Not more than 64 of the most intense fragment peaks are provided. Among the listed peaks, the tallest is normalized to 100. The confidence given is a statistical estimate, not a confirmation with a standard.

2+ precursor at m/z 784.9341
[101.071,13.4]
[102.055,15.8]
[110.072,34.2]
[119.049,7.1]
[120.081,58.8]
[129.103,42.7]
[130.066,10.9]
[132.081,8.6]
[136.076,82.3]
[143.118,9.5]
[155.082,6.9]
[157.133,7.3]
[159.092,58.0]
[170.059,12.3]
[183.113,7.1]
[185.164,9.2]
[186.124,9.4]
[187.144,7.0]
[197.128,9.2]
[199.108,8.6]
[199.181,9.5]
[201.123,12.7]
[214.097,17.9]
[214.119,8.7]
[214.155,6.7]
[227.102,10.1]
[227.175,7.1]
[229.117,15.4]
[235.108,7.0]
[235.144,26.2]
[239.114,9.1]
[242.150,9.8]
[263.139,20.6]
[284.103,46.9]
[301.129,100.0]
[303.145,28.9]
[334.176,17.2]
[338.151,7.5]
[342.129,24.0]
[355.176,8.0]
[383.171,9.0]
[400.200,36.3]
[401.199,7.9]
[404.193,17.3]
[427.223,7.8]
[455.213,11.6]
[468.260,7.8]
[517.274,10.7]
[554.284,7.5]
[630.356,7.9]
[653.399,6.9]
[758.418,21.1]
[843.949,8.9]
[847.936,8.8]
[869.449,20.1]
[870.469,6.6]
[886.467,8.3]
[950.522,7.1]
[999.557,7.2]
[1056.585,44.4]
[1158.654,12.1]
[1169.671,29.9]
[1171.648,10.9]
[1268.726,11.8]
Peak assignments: 303.145: y2; 404.193: y3; 517.274: y4; 630.356: y5; 758.418: y7; 886.467: y8; 999.557: y9; 1056.585: y10; 1169.671: y11; 1268.726: y12; 301.129: b2; 400.200: b3; 869.449: y8-NH3; 284.103: b2-NH3; 383.171: b3-NH3; 186.124: internal NV-CO; 199.181: internal LL-CO; 214.119: internal NV; 214.155: internal LQ-CO; 227.175: internal LL; 239.114: internal TH; 242.150: internal LQ; 101.071: imm. Q; 110.072: imm. H; 120.081: imm. F; 159.092: imm. W
Likeliest peptide: WNVLGLQGALLTHF
Posterior probability: 99%
Modified residues: none; Elemental formula: C75H113N19O18; Matched intensity: 55%; Precursor neutral mass: 1567.854 Da

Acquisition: Derived from Homo sapiens. Sample conditions: extract: diGly (K-epsilon-GG) ubiquitin remnant enrichment; method: triplex SILAC (light/medium/heavy), basic reversed-phase fractionation, Q Exactive; silac mix: light DMSO, medium lenalidomide 1 uM, heavy lenalidomide 10 uM; fraction: 3. Fragmented by HCD.